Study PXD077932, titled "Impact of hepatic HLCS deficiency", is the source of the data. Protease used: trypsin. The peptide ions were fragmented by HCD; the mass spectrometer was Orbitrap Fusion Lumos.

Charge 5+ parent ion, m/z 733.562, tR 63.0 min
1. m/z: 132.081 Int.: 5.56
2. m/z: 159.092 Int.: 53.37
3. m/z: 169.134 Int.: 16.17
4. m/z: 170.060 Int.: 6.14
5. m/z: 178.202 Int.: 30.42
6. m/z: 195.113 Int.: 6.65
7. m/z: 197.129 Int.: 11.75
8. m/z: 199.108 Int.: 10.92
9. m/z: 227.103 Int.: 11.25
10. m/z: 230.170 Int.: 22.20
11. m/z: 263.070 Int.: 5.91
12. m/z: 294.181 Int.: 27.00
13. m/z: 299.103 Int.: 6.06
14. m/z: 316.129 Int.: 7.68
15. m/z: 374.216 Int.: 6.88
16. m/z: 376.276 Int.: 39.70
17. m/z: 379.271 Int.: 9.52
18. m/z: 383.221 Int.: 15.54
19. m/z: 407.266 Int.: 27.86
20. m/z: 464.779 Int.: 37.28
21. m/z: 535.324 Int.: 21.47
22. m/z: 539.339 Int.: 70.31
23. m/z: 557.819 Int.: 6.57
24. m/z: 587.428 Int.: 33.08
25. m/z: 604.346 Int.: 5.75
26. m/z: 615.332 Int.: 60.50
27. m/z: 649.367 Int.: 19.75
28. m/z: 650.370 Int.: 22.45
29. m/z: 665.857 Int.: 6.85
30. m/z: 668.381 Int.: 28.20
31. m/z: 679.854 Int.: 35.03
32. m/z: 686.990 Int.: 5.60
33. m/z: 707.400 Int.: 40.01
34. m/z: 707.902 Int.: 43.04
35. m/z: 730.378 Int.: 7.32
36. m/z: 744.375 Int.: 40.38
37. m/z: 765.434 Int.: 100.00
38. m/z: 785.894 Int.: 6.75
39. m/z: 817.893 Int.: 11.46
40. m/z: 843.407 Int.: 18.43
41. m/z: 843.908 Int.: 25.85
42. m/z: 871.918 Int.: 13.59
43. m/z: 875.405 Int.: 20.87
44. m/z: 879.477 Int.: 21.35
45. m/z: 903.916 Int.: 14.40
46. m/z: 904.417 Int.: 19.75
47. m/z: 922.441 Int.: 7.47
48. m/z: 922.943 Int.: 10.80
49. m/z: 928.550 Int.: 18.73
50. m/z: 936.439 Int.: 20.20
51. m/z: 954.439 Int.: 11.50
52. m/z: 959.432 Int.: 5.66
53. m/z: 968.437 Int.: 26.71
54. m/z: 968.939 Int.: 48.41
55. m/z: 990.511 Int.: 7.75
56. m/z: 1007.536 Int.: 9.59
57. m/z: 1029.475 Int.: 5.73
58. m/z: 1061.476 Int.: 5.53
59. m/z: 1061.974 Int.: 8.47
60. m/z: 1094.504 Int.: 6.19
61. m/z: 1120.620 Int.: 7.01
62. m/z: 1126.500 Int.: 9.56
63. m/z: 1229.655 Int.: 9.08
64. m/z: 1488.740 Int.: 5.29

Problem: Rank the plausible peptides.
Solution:
#1 [+229.1629]-K[+229.1629]PEDWDEEM[+15.9949]DGEWEPPVIQNPEYK[+229.1629] (0.99)

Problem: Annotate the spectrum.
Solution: 159.09 immonium W | 169.13 internal PV-CO | 195.11 internal PP | 197.13 internal PV | 199.11 internal PE-CO | 227.10 internal PE | 230.17 cleaved tag | 263.07 internal M[+15.9949]D | 294.18 internal PPV | 316.13 internal EW | 374.22 y4-H2O(2+) | 376.28 y1 | 383.22 y4(2+) | 407.27 b3(2+) | 464.78 b4(2+) | 535.32 internal PPVIQ | 539.34 y2 | 557.82 b5(2+) | 587.43 b1 | 615.33 b6(2+) | 649.37 internal PPVIQN | 650.37 y3-H2O | 668.38 y3 | 679.85 b7(2+) | 707.40 y10(2+) | 707.90 y10(2+) isotope | 744.38 b8(2+) | 765.43 y4 | 817.89 b9(2+) | 875.41 b10(2+) | 879.48 y5 | 903.92 b11(2+) | 904.42 b11(2+) isotope | 928.55 b4 | 959.43 b12-H2O(2+) | 968.44 b12(2+) | 968.94 b12(2+) isotope | 990.51 y6-NH3 | 1007.54 y6 | 1061.48 b13(2+) | 1061.97 b13(2+) isotope | 1120.62 y7 | 1229.66 b6

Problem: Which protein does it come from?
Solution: Calreticulin (Calr, P14211), residues 249 to 272.